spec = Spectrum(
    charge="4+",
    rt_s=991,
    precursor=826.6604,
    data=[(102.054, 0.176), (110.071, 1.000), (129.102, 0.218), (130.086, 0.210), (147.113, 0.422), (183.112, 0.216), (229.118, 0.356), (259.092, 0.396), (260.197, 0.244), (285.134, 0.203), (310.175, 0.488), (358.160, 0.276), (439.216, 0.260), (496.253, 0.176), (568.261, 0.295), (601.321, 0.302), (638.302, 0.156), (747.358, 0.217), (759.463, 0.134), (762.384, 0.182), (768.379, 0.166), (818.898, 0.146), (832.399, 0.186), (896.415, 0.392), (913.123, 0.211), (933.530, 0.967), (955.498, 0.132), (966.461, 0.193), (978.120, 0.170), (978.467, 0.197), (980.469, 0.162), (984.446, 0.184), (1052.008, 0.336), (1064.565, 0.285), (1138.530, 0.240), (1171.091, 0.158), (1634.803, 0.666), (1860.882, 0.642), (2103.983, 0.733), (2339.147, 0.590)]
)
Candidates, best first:
  (pyro)-QVVEEIFHPERPDSVDIEHMSSGLTDLLK, 0.90
Mods: cyclisation to pyroglutamate on the N-terminus
Share of listed intensity explained: 66%
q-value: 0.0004
Neutral mass: 3302.612 Da
Stretches of unproven order: Q1-V3, I6-H8, P9-D16, I17-E18, G23-L27
Marked peaks: 102.05 Imm-E | 110.07 Imm-H | 129.10 y1-H2O | 130.09 y1-NH3 | 147.11 y1 | 183.11 a2 | 229.12 internal VE | 259.09 internal EE | 260.20 y2 | 285.13 internal FH | 310.18 b3 | 358.16 internal VEE | 439.22 b4 | 568.26 b5 | 601.32 y11++ | 747.36 b19+++ | 759.46 y7 | 933.53 y9 | 978.47 b17-H2O++ | 1052.01 b18++ | 1064.57 y10 | 1860.88 b16 | 2339.15 y21

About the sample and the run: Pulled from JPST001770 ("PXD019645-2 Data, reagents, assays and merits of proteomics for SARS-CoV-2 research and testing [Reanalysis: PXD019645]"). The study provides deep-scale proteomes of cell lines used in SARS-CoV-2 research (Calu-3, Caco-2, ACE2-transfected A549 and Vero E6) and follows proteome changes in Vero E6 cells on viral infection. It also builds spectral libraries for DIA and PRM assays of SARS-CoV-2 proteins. Proteolysis: trypsin. The instrument used was Orbitrap Fusion Lumos.